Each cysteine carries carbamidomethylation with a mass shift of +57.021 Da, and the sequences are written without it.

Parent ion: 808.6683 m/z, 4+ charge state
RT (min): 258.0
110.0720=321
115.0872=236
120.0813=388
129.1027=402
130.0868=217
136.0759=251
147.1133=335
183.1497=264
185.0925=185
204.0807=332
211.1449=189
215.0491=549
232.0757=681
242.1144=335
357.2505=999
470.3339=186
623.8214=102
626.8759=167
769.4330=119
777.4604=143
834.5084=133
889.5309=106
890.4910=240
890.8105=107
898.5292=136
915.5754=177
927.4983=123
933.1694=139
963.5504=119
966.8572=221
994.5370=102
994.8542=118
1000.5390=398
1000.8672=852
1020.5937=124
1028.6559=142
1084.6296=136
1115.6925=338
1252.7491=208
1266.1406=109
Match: ACTTEEDQEKLMQITSLHSLNAFLLPIK at M+1
Reliability: 90%
PTMs: only the fixed ones | Formula: C141H232N36O46S2 | Backbone bonds with an ion: 12 of 27 | From protein: GMP synthase [glutamine-hydrolyzing] (GMPS, P49915) | Location: 488-515 | Order not fixed by the main ion series: A1-C2, E5-L11, M12-I14, T15-L17, N21-L24, P26-I27
Ion assignments: 147.1133 (y1) | 357.2505 (y3) | 470.3339 (y4) | 915.5754 (y8) | 1028.6559 (y9) | 1115.6925 (y10) | 1252.7491 (y11) | 626.8759 (y11^2) | 777.4604 (y14^2) | 963.5504 (y17^2) | 933.1694 (y24^3) | 966.8572 (y25^3) | 1000.5390 (y26^3) | 232.0757 (b2) | 129.1027 (y1-H2O) | 130.0868 (y1-NH3) | 889.5309 (y16-NH3^2) | 204.0807 (a2) | 183.1497 (LP-CO internal) | 211.1449 (LP internal) | 110.0720 (immonium H) | 120.0813 (immonium F) | 1000.8672 (y26^3 isotope)

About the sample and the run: Source organism: Homo sapiens. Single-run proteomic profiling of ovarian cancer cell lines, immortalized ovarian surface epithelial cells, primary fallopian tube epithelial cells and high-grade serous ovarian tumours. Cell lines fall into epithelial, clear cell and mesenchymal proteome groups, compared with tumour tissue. Sample details: material: cell line; strain: PEO1. Protein digestion was performed with trypsin. The technique used to fragment the peptides was HCD.